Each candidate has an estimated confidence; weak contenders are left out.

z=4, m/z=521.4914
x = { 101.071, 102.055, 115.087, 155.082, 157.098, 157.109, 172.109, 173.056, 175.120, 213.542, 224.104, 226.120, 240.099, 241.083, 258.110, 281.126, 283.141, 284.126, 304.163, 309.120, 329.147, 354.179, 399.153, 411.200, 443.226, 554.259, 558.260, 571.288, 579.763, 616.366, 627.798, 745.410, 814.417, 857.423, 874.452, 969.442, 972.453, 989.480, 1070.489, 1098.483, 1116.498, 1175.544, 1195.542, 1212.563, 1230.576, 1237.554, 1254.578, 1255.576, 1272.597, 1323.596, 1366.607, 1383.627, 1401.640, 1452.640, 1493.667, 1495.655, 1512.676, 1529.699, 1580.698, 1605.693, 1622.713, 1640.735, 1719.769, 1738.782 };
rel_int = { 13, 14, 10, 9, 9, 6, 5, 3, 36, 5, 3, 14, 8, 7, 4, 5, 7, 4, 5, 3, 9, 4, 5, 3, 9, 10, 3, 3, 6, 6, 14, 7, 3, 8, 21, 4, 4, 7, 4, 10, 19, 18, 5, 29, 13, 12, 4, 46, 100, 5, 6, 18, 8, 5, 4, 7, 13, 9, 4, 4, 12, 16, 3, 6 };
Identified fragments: 101.071 imm(Q) | 102.055 imm(E) | 155.082 internal GP | 157.098 b2 | 157.109 y1-H2O | 173.056 internal GD | 175.120 y1 | 226.120 internal PQ | 240.099 internal QE-H2O | 258.110 internal QE | 283.141 internal GPQ | 284.126 internal EPG | 304.163 y2 | 329.147 b4 | 354.179 internal PQQ | 399.153 internal PGED | 411.200 internal GPQQ | 554.259 b6 | 579.763 y9-NH3 2+ | 616.366 y4 | 627.798 y10-H2O 2+ | 745.410 y5 | 857.423 y6-NH3 | 874.452 y6 | 972.453 y7-NH3 | 989.480 y7 | 1175.544 y9 | 1254.578 y10-H2O | 1255.576 y10-NH3 | 1272.597 y10 | 1383.627 y11-H2O | 1401.640 y11 | 1512.676 y12-NH3 | 1529.699 y12 | 1605.693 b15-H2O | 1640.735 y13-NH3
Assignment: VGDGPQQEPGEDEERRER (prob. 99%)
Modified residues: none | Chemical formula: C82H131N29O35 | Error: +0.1 ppm | Matched intensity: 70% | Bonds covered: 12 of 17 | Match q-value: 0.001 | Protein: Chloride intracellular channel protein 6 (CLIC6, Q96NY7) | Location: 359-376 | Measured neutral mass: 2081.936 Da

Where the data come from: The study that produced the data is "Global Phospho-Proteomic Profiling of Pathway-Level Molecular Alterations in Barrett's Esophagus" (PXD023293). Organism(s): Homo sapiens. The sample: material: esophageal biopsy; multiplexed: Barrett's esophagus, paired adjacent normal and non-Barrett's control biopsies. Proteins were cut into peptides with trypsin. Spectra were acquired on Q Exactive HF-X. Processing: isotope clusters collapsed and converted to charge 1; other peaks left as measured.